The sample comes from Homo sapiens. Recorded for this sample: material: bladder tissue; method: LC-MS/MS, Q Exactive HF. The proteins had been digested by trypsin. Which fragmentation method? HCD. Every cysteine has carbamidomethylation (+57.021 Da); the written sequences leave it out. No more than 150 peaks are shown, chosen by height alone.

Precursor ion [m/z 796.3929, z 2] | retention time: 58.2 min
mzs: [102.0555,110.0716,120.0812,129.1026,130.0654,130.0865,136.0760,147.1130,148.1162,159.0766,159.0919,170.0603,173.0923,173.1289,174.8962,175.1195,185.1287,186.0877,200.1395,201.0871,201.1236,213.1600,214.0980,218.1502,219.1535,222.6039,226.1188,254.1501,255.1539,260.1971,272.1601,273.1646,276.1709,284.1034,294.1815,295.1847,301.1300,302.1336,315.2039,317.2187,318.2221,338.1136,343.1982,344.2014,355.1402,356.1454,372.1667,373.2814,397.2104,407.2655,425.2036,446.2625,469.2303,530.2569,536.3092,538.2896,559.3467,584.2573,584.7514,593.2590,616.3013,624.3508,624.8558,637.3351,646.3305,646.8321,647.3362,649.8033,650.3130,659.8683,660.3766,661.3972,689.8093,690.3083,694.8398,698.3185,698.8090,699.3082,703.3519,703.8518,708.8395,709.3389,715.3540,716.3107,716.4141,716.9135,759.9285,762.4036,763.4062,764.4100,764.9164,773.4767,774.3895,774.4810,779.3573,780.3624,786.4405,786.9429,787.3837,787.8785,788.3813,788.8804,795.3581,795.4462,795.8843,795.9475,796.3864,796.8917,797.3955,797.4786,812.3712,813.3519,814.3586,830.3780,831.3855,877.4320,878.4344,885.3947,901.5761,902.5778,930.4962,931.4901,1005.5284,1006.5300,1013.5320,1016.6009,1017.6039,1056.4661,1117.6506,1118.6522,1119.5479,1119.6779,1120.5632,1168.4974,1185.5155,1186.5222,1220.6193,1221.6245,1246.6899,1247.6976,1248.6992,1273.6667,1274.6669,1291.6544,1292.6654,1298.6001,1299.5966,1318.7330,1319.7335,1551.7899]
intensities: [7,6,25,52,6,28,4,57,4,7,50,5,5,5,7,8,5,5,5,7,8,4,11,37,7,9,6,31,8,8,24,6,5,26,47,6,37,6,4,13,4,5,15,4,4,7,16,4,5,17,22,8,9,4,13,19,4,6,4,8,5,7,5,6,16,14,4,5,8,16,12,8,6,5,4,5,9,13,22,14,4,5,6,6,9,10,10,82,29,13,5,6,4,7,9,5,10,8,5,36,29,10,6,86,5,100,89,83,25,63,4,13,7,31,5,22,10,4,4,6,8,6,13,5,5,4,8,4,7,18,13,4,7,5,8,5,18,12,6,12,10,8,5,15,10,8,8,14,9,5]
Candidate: WNATNKDPEELFK
How sure: 0.99
Could also be: none
Elemental formula: C72H106N18O23 | Precursor error: +2.2 ppm | Explained intensity: 55% | Protein: Liprin-beta-2 (PPFIBP2, Q8ND30) | Organism: Homo sapiens | Precursor neutral mass: 1590.771 Da
Identified fragments:
mz,ion
147.1130,y1
294.1815,y2
407.2655,y3
536.3092,y4
762.4036,y6
877.4320,y7
1005.5284,y8
1220.6193,y10
1291.6544,y11
646.3305,y11++
703.3519,y12++
301.1300,b2
372.1667,b3
715.3540,b6
830.3780,b7
1056.4661,b9
1185.5155,b10
593.2590,b10++
1298.6001,b11
649.8033,b11++
129.1026,y1-H2O
130.0865,y1-NH3
276.1709,y2-H2O
694.8398,y12-NH3++
284.1034,b2-NH3
355.1402,b3-NH3
698.3185,b6-NH3
812.3712,b7-H2O
813.3519,b7-NH3
1168.4974,b10-NH3
584.2573,b10-H2O++
584.7514,b10-NH3++
787.3837,precursor-H2O++
787.8785,precursor-NH3++
796.3864,precursor++
173.0923,AT internal
186.0877,NA internal
356.1454,PEE internal
469.2303,PEEL internal
616.3013,PEELF internal
102.0555,imm. E
120.0812,imm. F
159.0919,imm. W
148.1162,y1 M+1
295.1847,y2 M+1
302.1336,b2 M+1
646.8321,y11++ M+1
647.3362,y11++ M+2
703.8518,y12++ M+1
763.4062,y6 M+1
764.4100,y6 M+2
788.3813,precursor-NH3++ M+1
788.8804,precursor-NH3++ M+2
796.8917,precursor++ M+1
797.3955,precursor++ M+2
814.3586,b7-NH3 M+1
831.3855,b7 M+1
878.4344,y7 M+1
1006.5300,y8 M+1
1186.5222,b10 M+1
1221.6245,y10 M+1
1292.6654,y11 M+1
1299.5966,b11 M+1
Likely interfering peptide: ASLAETDKITLEVAK, charge 2, m/z 794.94; its peaks: b2 159.0766, y2 218.1502, b3 272.1601, y3 317.2187, b4 343.1982, y4 446.2625, y5 559.3467, y7 773.4767, y8 901.5761, y9 1016.6009, y10 1117.6506, y11 1246.6899